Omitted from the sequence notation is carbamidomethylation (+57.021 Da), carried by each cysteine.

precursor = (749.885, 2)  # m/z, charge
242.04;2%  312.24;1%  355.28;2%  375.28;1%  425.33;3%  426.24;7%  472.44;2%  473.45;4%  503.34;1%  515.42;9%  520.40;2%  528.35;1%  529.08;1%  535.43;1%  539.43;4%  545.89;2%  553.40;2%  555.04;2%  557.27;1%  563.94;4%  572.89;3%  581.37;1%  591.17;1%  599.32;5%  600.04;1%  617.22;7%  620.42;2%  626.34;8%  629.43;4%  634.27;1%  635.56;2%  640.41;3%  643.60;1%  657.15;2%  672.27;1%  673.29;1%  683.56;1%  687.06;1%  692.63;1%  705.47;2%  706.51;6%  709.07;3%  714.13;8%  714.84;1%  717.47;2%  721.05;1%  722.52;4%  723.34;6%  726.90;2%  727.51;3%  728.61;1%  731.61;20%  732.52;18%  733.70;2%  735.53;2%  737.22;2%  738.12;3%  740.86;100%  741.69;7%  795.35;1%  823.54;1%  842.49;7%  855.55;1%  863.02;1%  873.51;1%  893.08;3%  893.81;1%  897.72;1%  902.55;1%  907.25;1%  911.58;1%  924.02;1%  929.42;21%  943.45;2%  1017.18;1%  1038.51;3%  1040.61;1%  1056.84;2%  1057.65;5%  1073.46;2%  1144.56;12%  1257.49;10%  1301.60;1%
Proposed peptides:
1. QILSQSTDSLNMR[Label:13C(6)] (confidence 0.99)
Modifications: a heavy SILAC label on R13
Molecular formula: C54[13C]6H105N19O23S
Theoretical neutral mass: 1497.7553 Da
Intensity explained: 50%
Bond coverage: 8 of 12
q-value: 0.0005
From protein: Rho guanine nucleotide exchange factor 2 (Arhgef2, Q60875)
Location: 169-181
Measured neutral mass: 1497.755 Da
Marked peaks:
- b(4)-NH3, 425.33
- y(3), 426.24
- y(4), 539.43
- y(10)^2, 572.89
- y(5), 626.34
- b(6)-NH3, 640.41
- y(6)-H2O, 723.34
- parent-H2O^2, 740.86
- y(7), 842.49
- y(8), 929.42
- y(9), 1057.65
- y(10), 1144.56
- y(11), 1257.49

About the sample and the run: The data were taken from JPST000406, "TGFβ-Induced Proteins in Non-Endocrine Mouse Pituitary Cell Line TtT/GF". organism=Mus musculus. The study asks which proteins are induced by TGFβ in the mouse pituitary cell line TtT/GF, which has folliculostellate and pericyte-like properties. SILAC was used: vehicle-treated cells in light medium were mixed with heavy-labelled cells treated with TGFβ or with the TGFβ receptor I inhibitor SB431542, in three experiments, with fractionated samples measured twice. Experimental condition: strain: TtT/GF; material: cultured cells; silac mix: vehicle (light) and TGFβ (heavy); fraction: fraction 9. Proteolysis: trypsin. Measurements were performed with LTQ Orbitrap as the instrument. Fragments were measured at unit resolution, so match them within 0.5 m/z.